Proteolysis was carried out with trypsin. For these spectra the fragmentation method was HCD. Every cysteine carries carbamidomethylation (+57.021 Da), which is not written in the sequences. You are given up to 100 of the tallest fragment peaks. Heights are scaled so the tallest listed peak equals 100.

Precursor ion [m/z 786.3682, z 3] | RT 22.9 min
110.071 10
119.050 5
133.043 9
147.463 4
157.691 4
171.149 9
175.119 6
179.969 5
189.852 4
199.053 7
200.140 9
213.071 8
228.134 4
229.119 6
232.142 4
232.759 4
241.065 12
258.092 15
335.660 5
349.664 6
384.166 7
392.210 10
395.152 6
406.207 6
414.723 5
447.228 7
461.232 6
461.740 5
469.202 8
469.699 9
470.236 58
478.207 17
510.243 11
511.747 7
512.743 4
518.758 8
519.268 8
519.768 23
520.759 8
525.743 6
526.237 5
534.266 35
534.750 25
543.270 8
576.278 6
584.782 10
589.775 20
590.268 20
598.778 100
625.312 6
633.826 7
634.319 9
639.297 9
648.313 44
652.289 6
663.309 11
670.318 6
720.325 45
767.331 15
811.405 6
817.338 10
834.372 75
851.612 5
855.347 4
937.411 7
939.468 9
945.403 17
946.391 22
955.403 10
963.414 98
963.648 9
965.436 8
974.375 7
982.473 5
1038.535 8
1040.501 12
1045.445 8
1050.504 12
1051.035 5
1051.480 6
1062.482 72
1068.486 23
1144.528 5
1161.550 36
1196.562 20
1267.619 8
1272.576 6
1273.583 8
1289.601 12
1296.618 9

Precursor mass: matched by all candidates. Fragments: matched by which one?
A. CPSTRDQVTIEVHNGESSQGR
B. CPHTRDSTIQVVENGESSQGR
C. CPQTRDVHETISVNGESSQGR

(B)
b and y ions with a match: 9 for A, 24 for B and 9 for C.

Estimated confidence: 0.99
Peak identities:
y1	175.119
y2	232.142
y4	447.228
y5	534.266
y6	663.309
y7	720.325
y8	834.372
y9	963.414
y10	1062.482
y11	1161.550
y12	1289.601
y19 2+	1050.504
b2	258.092
b3	395.152
b5	652.289
b6	767.331
b6 2+	384.166
b8	955.403
b8 2+	478.207
b9	1068.486
b9 2+	534.750
b10	1196.562
b10 2+	598.778
b11 2+	648.313
y8-NH3	817.338
y9-H2O	945.403
y9-NH3	946.391
y10-NH3	1045.445
y11-NH3	1144.528
y12-NH3	1272.576
b8-H2O	937.411
b8-H2O 2+	469.202
b8-NH3 2+	469.699
b9-NH3	1051.480
b9-H2O 2+	525.743
b9-NH3 2+	526.237
b10-H2O 2+	589.775
b10-NH3 2+	590.268
b11-H2O 2+	639.297
a1	133.043
a9	1040.501
int. QV-CO	200.140
int. QV	228.134
int. VE	229.119
int. HTRD	510.243
immonium H	110.071
y12-NH3 iso1	1273.583